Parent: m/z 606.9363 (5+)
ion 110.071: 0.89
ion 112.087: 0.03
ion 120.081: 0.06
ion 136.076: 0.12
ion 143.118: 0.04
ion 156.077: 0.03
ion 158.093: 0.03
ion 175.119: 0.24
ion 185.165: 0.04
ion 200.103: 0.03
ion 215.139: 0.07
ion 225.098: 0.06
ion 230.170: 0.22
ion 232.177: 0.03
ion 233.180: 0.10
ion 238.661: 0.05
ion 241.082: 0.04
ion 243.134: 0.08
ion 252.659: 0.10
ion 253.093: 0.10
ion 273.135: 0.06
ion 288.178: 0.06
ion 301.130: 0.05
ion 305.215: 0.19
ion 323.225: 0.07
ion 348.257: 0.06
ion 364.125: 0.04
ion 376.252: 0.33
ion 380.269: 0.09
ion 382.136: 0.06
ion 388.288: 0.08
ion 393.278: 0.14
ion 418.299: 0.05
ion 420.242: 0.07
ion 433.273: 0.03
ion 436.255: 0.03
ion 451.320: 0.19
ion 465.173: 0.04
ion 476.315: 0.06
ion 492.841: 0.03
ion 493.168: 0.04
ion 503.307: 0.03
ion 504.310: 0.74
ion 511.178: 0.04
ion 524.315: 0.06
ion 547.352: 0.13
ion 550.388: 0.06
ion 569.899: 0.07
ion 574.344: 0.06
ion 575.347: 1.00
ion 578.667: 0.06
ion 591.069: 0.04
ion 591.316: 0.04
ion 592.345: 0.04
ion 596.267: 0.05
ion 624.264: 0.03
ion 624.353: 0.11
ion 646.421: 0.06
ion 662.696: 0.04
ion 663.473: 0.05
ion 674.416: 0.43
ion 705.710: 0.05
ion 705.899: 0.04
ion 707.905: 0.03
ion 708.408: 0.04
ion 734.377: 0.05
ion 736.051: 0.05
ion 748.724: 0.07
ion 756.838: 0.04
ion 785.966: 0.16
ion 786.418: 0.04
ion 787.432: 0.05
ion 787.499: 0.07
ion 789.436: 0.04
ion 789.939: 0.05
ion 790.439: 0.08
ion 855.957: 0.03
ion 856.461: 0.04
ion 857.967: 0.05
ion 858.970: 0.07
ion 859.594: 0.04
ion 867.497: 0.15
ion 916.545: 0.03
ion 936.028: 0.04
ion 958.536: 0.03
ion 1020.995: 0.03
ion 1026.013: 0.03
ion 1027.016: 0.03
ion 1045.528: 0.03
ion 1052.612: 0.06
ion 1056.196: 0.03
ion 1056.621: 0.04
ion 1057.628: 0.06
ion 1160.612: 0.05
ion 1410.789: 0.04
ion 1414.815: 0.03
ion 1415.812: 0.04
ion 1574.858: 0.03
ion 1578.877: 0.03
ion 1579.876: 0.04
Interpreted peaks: 175.119: y(1); 569.899: y(4)^2; 380.269: y(4)^3; 785.966: y(8)^2; 524.315: y(8)^3; 867.497: y(9)^2; 578.667: y(9)^3; 936.028: y(10)^2; 624.353: y(10)^3; 662.696: y(11)^3; 705.710: y(12)^3; 748.724: y(13)^3; 786.418: y(14)^3; 376.252: b(1); 504.310: b(2); 575.347: b(3); 674.416: b(4); 787.499: b(5); 916.545: b(6); 1160.612: b(8); 158.093: y(1)-NH3; 348.257: a(1); 476.315: a(2); 547.352: a(3); 646.421: a(4); 200.103: QA internal; 215.139: LE-CO internal; 225.098: DH-CO internal; 243.134: LE internal; 253.093: DH internal; 273.135: HY-CO internal; 301.130: HY internal; 364.125: EDH-H2O internal; 382.136: EDH internal; 511.178: EEDH internal; 110.071: immonium H; 112.087: immonium R-NH3; 136.076: immonium Y; 305.215: cleaved tag
Candidate: [TMTpro]-AQAVLEEDHYGMEDVK[TMTpro]K[TMTpro]R (confidence 0.99)
Elemental formula: C114[13C]21H219N29[15N]6O40S; Calculated mass: 3029.6426 Da; Precursor error: +0.8 ppm; Matched intensity: 65%; Cleavages seen: 12 of 17; From protein: Lon protease homolog, mitochondrial (LONP1, P36776); Protein positions: 483-500; Stretches of unproven order: G11-D14, V15-K17

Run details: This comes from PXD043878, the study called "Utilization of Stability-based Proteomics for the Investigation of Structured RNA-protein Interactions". Derived from Homo sapiens. Recorded for this sample: strain: LNCaP; material: nuclear lysate. The digestion used trypsin. Fragmentation was carried out by HCD, with Orbitrap Exploris 480 as the instrument.